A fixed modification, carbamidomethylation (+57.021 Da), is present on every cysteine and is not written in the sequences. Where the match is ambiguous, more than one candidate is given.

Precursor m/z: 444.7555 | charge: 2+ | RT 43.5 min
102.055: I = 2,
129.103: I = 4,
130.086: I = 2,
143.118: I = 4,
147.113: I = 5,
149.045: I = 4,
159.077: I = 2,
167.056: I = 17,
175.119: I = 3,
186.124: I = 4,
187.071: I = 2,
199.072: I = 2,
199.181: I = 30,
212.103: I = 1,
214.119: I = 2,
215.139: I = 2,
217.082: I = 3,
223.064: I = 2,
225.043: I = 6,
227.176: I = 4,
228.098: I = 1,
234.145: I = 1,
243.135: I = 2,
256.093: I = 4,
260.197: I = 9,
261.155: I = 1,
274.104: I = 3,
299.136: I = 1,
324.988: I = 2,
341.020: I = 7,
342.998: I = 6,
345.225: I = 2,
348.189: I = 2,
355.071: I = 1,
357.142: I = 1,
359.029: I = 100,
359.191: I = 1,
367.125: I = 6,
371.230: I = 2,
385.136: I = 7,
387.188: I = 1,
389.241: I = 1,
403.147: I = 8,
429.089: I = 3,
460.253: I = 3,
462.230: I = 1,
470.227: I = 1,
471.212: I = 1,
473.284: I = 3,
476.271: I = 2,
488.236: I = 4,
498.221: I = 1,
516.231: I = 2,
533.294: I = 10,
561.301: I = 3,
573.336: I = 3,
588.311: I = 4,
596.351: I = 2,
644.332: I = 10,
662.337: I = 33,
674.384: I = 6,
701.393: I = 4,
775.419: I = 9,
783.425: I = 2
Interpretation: LIEGSEIK
Match probability: 99%
Formula: C39H69N9O14
Theoretical neutral mass: 887.4964 Da
Precursor mass error: +0.1 ppm
Matched intensity: 37%
Cleavages seen: 7 of 7
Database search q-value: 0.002
From protein: L-2-hydroxyglutarate dehydrogenase, mitochondrial (g.32141, A0A1B6GLC0)
Residues: 160-167
Order not fixed by the main ion series: none
Ions assigned: 147.113 [y1] | 260.197 [y2] | 389.241 [y3] | 476.271 [y4] | 533.294 [y5] | 662.337 [y6] | 775.419 [y7] | 227.176 [b2] | 129.103 [y1-H2O] | 130.086 [y1-NH3] | 371.230 [y3-H2O] | 644.332 [y6-H2O] | 199.181 [a2] | 256.093 [internal-EGS-H2O] | 274.104 [internal-EGS] | 387.188 [internal-IEGS] | 403.147 [internal-EGSE] | 102.055 [imm E]

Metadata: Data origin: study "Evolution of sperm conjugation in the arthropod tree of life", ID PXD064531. Proteolytic enzyme: trypsin. Note that the instrument was Orbitrap Fusion Lumos.